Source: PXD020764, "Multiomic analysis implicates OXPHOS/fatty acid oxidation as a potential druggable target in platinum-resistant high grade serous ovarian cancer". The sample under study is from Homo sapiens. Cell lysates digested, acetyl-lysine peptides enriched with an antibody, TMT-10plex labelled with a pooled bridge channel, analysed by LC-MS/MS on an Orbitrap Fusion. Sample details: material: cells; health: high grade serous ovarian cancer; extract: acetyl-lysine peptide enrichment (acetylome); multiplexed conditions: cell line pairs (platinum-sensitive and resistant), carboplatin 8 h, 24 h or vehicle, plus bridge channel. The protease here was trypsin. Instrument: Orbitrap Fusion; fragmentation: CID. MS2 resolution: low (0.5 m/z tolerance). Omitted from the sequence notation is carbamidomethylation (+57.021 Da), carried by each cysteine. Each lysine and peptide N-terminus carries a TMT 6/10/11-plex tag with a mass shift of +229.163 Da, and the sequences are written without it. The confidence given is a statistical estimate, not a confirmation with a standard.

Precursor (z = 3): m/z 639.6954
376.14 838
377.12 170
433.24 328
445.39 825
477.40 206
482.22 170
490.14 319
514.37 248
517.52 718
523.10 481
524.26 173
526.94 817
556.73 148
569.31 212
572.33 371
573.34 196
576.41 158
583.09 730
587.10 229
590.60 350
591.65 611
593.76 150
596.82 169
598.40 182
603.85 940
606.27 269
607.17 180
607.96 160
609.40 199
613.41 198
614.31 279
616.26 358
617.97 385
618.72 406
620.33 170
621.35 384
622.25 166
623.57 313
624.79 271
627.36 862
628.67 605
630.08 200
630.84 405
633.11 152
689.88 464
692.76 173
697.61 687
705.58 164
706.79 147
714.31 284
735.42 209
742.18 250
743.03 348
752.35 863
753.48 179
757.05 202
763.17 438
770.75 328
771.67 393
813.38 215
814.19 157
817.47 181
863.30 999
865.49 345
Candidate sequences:
#1 LFYVHYIDFNK | strong, 95%
Mods: only the fixed ones
Formula: C89[13C]8H139N17[15N]2O21
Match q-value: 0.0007
Protein match: Histone acetyltransferase KAT5 (KAT5, Q92993)
Measured neutral mass: 1916.064 Da
Stretches of unproven order: L1-Y3, V4-H5, I7-N10
Labelled peaks:
376.14 838 y1
377.12 170 y1 M+1
433.24 328 y5^2+
445.39 825 b5^2+
477.40 206 ?
482.22 170 ?
490.14 319 y2 or b2
514.37 248 ?
517.52 718 ?
523.10 481 ?
524.26 173 ?
526.94 817 b6^2+
556.73 148 ?
569.31 212 ?
572.33 371 ?
573.34 196 ?
576.41 158 ?
583.09 730 y7^2+ or b7^2+
587.10 229 ?
590.60 350 ?
591.65 611 ?
593.76 150 ?
596.82 169 ?
598.40 182 ?
603.85 940 ?
606.27 269 ?
607.17 180 ?
607.96 160 ?
609.40 199 ?
613.41 198 ?
614.31 279 ?
616.26 358 ?
617.97 385 ?
618.72 406 ?
620.33 170 y3-NH3
621.35 384 ?
622.25 166 ?
623.57 313 ?
624.79 271 ?
627.36 862 ?
628.67 605 ?
630.08 200 ?
630.84 405 ?
633.11 152 y8^2+
689.88 464 ?
692.76 173 ?
697.61 687 ?
705.58 164 ?
706.79 147 ?
714.31 284 y9^2+ or b9^2+
735.42 209 ?
742.18 250 ?
743.03 348 ?
752.35 863 y4 or b4
753.48 179 ?
757.05 202 ?
763.17 438 ?
770.75 328 ?
771.67 393 b10^2+
813.38 215 ?
814.19 157 ?
817.47 181 ?
863.30 999 ?
865.49 345 y5